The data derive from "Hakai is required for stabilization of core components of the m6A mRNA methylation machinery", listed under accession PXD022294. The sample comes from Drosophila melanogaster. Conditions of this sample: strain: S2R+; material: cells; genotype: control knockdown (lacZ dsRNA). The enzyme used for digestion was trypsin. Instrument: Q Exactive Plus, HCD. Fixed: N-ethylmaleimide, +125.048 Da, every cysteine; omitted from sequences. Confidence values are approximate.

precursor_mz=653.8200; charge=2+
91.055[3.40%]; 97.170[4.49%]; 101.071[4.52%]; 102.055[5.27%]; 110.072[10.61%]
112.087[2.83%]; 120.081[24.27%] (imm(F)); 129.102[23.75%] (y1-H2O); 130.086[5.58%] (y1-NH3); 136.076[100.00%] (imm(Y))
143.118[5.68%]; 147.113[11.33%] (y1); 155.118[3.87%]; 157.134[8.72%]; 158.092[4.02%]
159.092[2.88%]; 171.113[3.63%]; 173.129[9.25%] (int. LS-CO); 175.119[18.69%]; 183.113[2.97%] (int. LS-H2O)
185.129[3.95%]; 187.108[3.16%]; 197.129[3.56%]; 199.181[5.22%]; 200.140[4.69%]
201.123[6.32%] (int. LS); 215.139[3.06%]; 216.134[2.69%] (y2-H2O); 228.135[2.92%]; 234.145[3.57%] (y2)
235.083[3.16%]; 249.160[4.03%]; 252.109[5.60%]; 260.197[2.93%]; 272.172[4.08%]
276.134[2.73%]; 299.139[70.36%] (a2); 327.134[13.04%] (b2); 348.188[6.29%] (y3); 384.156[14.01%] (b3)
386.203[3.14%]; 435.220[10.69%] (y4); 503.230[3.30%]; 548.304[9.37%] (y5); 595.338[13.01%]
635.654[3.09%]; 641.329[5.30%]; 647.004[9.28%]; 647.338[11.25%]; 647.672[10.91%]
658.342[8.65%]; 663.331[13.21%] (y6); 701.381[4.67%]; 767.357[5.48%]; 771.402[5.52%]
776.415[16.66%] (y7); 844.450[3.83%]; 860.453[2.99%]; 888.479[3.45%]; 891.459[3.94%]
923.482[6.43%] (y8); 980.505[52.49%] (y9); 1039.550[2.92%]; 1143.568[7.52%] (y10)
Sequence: YYGFLDLSNSK
ID confidence: secure, 99%
Modified residues: none
Calculated monoisotopic mass: 1305.6241 Da
Backbone bonds with an ion: 10 of 10
Source protein: LD02225p (Utx, Q9VL07)
Location: 19-29